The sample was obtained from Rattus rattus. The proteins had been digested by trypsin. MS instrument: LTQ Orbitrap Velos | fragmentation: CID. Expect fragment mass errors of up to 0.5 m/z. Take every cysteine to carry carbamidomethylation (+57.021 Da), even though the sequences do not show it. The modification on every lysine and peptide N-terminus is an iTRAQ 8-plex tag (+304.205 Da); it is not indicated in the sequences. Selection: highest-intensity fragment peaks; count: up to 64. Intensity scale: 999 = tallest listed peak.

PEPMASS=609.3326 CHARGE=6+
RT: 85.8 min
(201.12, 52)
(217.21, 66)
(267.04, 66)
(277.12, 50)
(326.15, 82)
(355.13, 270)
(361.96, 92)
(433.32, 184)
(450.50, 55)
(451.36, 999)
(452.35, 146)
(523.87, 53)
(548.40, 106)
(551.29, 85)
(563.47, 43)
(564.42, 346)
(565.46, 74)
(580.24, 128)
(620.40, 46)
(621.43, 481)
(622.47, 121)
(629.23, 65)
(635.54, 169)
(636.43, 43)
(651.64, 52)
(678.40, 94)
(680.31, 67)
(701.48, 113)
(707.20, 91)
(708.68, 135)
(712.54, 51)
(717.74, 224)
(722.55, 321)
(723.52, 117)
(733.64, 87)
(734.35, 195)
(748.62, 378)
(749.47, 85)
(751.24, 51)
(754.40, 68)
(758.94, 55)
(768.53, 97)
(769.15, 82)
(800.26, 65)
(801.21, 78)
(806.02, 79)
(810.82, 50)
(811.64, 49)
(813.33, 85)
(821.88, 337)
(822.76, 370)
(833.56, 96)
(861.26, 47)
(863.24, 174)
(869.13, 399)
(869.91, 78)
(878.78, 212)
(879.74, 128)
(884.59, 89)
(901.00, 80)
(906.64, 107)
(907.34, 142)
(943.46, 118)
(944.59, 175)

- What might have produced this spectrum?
  QFAPIHAEAPEFIEM[Oxidation]SVEQEILVTGIK
How sure: 99%

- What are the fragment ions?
    361.96 y4++
  433.32 b1
  451.36 y1
  452.35 y1 13C
  564.42 y2
  565.46 y2 13C
  621.43 y3
  622.47 y3 13C
  635.54 b9++
  722.55 y4
  723.52 y4 13C
  748.62 b11++
  821.88 b12++
  833.56 a5
  878.78 b13++

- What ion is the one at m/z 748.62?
  That peak, m/z 748.62, is b11++: the first 11 residues (QFAPIHAEAPE), charge 2+.

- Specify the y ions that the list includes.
  y1, y2, y3 and y4.

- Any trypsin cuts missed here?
  Missed sites: 0.